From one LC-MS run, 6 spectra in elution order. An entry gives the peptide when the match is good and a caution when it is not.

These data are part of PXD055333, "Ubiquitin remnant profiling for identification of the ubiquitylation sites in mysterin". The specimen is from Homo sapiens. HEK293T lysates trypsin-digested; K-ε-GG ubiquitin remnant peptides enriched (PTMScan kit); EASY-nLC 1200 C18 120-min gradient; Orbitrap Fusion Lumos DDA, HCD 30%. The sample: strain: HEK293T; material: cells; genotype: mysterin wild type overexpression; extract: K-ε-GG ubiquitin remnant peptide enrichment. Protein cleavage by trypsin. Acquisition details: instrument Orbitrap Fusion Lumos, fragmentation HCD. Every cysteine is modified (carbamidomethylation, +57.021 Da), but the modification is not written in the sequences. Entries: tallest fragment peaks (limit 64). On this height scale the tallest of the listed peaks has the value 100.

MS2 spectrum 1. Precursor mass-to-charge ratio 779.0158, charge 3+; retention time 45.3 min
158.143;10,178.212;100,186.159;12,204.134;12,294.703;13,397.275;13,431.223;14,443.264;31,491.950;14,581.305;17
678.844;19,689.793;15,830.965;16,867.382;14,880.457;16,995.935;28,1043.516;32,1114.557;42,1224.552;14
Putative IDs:
- TK[+114.0429]SCSGVEFSTSGHAYTDTGK with an M+1 precursor (prob. 60%)
Peak assignments: 204.134 y(2) | 1224.552 y(12) | 995.935 y(19)^2 | 431.223 b(3)

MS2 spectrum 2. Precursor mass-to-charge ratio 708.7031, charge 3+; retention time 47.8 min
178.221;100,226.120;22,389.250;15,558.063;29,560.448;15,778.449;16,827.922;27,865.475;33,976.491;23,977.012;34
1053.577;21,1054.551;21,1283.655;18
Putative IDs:
- ATAAGVK[+114.0429]QTESTSFLEK[+114.0429]K (prob. 35%)
Peak assignments: 389.250 y(2) | 778.449 y(5) | 865.475 y(6) | 1053.577 y(8) | 1283.655 y(10) | 976.491 y(16)^2 | 226.120 b(3)-18

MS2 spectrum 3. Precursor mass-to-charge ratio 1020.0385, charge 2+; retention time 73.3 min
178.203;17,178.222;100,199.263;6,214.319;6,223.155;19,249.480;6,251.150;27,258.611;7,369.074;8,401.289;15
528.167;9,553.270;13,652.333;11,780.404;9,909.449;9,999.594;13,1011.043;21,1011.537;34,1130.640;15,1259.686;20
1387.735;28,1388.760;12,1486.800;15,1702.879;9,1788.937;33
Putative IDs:
- HLSSQVQEMAGK[+114.0429]IDLLR (prob. 90%)
Modified residues: a diglycine remnant of ubiquitin on K12 | Calculated monoisotopic mass: 2038.0630 Da | Error: -0.3 ppm | Explained intensity: 61% | Bond coverage: 7 of 16
Peak assignments: 401.289 y(3) | 999.594 y(8) | 1130.640 y(9) | 1259.686 y(10) | 1387.735 y(11) | 1486.800 y(12) | 1788.937 y(15) | 251.150 b(2) | 553.270 b(5) | 652.333 b(6) | 780.404 b(7) | 909.449 b(8) | 223.155 a(2) | 1011.043 prec-18^2 | 1011.537 prec-17^2

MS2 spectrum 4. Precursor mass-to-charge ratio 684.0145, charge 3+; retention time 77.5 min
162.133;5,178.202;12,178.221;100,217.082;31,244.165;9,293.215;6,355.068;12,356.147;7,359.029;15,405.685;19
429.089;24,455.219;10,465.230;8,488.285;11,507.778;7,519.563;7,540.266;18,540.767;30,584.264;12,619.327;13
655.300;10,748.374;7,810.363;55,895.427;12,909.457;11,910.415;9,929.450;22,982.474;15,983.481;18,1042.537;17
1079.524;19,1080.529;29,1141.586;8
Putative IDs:
- GK[+114.0429]NCELLLVVPEEVEAH (prob. 90%)
Modified residues: a diglycine remnant of ubiquitin on K2 | Calculated monoisotopic mass: 2049.0201 Da | Error: +0.8 ppm | Explained intensity: 27% | Bond coverage: 6 of 16
Peak assignments: 455.219 y(4) | 584.264 y(5) | 810.363 y(7) | 405.685 y(7)^2 | 929.450 b(7) | 465.230 b(7)^2 | 1042.537 b(8) | 1141.586 b(9) | 356.147 internal PEE

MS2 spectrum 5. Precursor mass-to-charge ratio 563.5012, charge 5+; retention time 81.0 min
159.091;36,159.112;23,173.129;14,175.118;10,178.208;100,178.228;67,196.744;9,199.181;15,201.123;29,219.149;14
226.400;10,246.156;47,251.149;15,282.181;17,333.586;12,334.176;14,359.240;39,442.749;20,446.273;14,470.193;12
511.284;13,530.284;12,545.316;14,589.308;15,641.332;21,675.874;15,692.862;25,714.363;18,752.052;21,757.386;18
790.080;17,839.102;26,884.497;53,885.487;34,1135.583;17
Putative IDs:
- LSVFLK[+114.0429]K[+114.0429]QEESQFHPLEWLAR (prob. 35%)
Peak assignments: 175.118 y(1) | 246.156 y(2) | 359.240 y(3) | 545.316 y(4) | 884.497 y(7) | 442.749 y(7)^2 | 511.284 y(8)^2 | 752.052 y(16)^3 | 201.123 b(2) | 282.181 b(3)-18 | 173.129 a(2) | 334.176 internal SVF | 159.091 immonium W

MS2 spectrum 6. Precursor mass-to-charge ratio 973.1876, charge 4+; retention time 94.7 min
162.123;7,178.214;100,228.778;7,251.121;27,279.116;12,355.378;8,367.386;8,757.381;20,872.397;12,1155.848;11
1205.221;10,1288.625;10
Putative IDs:
- MFFDALYDEDVVKEDAFYSWESSK[+114.0429]DPAEQQGK with an M+1 precursor (prob. 45%)
- MFFDALYDEDVVK[+114.0429]EDAFYSWESSKDPAEQQGK with an M+1 precursor (prob. 10%)
Peak assignments for the leading candidate: 757.381 y(7) | 872.397 y(8) | 1288.625 y(11) | 279.116 b(2) | 251.121 a(2)